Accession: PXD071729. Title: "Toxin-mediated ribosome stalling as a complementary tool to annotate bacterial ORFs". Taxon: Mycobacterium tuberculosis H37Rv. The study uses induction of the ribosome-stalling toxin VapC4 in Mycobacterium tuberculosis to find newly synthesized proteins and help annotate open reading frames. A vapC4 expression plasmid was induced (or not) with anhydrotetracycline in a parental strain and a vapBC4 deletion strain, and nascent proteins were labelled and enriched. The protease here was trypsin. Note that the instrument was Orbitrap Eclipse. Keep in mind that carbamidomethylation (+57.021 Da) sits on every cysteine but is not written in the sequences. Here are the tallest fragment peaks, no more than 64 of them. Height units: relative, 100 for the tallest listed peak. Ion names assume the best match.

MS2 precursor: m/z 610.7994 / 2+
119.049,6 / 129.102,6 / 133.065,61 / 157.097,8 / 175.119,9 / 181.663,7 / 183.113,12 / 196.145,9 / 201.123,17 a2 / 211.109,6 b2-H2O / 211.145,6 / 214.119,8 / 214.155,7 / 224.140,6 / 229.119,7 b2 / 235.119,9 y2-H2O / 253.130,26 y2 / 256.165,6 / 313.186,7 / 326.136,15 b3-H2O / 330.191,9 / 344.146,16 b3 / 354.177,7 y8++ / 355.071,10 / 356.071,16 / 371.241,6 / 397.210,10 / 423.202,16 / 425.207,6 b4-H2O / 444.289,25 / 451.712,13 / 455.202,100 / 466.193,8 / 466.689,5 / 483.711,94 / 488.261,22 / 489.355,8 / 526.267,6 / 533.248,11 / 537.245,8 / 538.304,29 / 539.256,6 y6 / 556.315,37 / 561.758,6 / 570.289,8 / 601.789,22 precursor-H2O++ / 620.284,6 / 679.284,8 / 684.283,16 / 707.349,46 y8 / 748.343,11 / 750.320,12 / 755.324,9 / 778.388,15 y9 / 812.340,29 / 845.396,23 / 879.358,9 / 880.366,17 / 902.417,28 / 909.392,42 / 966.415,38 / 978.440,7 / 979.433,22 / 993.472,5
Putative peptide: EVDVAPAASGAPH
Certainty: very strong
Other contenders: none in contention
Elemental formula: C52H81N15O19; Intensity explained: 18%; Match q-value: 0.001; Organism: Mycobacterium tuberculosis; Peptide ends: one end was not made by the enzyme